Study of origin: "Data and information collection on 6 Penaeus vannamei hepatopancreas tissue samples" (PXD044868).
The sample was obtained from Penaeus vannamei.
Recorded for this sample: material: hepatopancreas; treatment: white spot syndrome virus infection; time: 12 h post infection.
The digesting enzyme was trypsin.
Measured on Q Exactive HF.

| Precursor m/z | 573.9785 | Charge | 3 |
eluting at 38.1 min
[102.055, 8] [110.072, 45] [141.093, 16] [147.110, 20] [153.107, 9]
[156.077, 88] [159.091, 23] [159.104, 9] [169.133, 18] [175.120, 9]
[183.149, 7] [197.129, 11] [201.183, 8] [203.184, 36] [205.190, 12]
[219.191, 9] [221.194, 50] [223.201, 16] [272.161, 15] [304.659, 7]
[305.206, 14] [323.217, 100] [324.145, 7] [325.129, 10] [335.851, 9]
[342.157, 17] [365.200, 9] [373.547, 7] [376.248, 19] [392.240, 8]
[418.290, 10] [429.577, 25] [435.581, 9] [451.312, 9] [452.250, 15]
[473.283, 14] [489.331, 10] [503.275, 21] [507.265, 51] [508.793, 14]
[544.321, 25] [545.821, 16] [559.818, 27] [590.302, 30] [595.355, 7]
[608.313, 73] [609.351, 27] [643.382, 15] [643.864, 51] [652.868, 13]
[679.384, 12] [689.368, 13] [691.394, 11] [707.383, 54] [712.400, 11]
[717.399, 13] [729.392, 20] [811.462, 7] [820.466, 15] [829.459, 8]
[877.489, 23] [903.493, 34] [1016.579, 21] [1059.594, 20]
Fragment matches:
m/z 102.06: Imm-E
m/z 175.12: y1
m/z 376.25: b1
m/z 473.28: y4
m/z 489.33: b2
m/z 544.32: y5
m/z 643.38: y6
m/z 691.39: b4
m/z 829.46: y8
Candidate peptides:
#1 [+304.2054]-ALSN[+0.9840]AEGEVAALNR (likely)
Precursor neutral mass: 1718.914 Da